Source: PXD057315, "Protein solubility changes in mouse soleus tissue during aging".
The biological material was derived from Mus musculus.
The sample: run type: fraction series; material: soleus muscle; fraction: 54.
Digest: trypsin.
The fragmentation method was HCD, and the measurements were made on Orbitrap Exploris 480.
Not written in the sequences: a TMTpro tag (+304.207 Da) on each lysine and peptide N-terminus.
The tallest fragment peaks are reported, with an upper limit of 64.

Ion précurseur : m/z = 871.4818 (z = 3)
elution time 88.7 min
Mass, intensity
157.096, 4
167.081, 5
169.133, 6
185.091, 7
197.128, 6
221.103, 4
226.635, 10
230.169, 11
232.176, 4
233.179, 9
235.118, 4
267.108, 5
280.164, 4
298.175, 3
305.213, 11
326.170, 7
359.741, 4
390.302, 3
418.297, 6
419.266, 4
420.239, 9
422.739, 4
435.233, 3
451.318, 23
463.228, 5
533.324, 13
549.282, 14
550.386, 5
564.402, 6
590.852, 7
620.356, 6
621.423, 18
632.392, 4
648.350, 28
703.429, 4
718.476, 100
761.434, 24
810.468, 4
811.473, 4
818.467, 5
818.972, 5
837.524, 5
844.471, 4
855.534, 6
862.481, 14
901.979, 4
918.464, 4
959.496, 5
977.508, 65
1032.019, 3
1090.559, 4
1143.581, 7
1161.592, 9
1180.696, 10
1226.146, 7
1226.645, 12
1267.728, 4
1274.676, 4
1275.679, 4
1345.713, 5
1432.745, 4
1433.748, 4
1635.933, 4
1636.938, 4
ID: DEVLTDPSLASPVEHPGLK (99%)
Modifications: only the fixed ones | Formula: C104[13C]14H192N24[15N]4O37 | Precursor error: -4.5 ppm | Organism: Mus musculus
Ions assigned:
y1	451.318
y2	564.402
y3	621.423
y4	718.476
y4^2	359.741
y5	855.534
y8	1180.696
y8^2	590.852
y9	1267.728
y13	1635.933
y13^2	818.467
b1	420.239
b2	549.282
b3	648.350
b4	761.434
b5	862.481
b6	977.508
b8	1161.592
b9	1274.676
b10	1345.713
b11	1432.745
y7-18^2	533.324
b5-18	844.471
b6-18	959.496
b8-18	1143.581
a3	620.356
internal PS-28	157.096
internal PS-18	167.081
internal PV-28	169.133
internal PS	185.091
internal PV	197.128
internal HP	235.118
internal EH	267.108
internal PSL-18	280.164
internal PSL	298.175
internal PVE	326.170
internal PVEH	463.228
tag ion	305.213
y13^2 iso1	818.972
b9 iso1	1275.679
b11 iso1	1433.748
y13 iso1	1636.938
Probably mixed in: IDVAEEEKYDMEVK/3 at m/z 870.80, with y2 550.386, b3 632.392, b4 703.429, y4 810.468, b7 1090.559